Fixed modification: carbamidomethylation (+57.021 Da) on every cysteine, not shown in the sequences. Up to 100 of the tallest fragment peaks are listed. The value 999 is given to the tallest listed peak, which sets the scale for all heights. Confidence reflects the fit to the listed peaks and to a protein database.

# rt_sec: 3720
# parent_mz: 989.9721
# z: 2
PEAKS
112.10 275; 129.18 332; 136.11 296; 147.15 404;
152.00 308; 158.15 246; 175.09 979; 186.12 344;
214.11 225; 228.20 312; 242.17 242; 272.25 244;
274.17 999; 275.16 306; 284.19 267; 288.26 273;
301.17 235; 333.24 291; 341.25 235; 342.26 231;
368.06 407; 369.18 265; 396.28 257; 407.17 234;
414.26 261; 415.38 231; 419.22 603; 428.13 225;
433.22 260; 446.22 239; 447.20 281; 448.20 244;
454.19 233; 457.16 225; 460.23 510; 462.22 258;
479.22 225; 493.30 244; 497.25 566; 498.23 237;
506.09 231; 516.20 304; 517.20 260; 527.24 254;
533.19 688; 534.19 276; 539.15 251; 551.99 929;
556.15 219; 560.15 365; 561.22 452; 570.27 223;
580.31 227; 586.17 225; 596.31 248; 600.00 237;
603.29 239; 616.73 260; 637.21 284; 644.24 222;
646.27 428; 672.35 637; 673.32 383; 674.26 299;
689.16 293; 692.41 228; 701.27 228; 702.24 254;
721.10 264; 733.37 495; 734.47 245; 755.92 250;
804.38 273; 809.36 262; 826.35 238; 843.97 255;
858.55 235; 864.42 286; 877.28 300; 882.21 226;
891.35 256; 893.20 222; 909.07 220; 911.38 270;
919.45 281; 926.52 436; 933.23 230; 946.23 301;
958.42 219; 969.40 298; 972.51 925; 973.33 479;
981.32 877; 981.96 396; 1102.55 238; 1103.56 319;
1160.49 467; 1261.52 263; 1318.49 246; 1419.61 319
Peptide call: GAN[Deamidated]GLM[Oxidation]TGTGNPSASINMIR, 0.85; else GANGLM[Oxidation]TGTGN[Deamidated]PSASINMIR, 0.10
Same sequence; the site is what is uncertain.
PTMs: deamidation on N3 and oxidation on M6
Molecular formula: C79H135N25O30S2
Error: +2.4 ppm
Explained intensity: 28%
Order not shown by the fragments: G1-A2, N3-G4, T7-T9, N11-P12
Ions assigned for the first candidate:
- 129.18: b2
- 175.09: y1
- 288.26: y2
- 301.17: b4
- 414.26: b5
- 419.22: y3
- 533.19: y4
- 534.19: y4+i
- 551.99: y10^2
- 561.22: b6
- 580.31: y11^2
- 644.24: b7-18
- 646.27: y5
- 701.27: b8-18
- 702.24: b8-17
- 733.37: y6
- 734.47: y6+i
- 804.38: y7
- 877.28: b10
- 891.35: y8
- 981.32: p-18^2
- 1102.55: y10

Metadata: The protease here was trypsin. For these measurements the instrument was Orbitrap Fusion Lumos. Expect fragment mass errors of up to 0.5 m/z.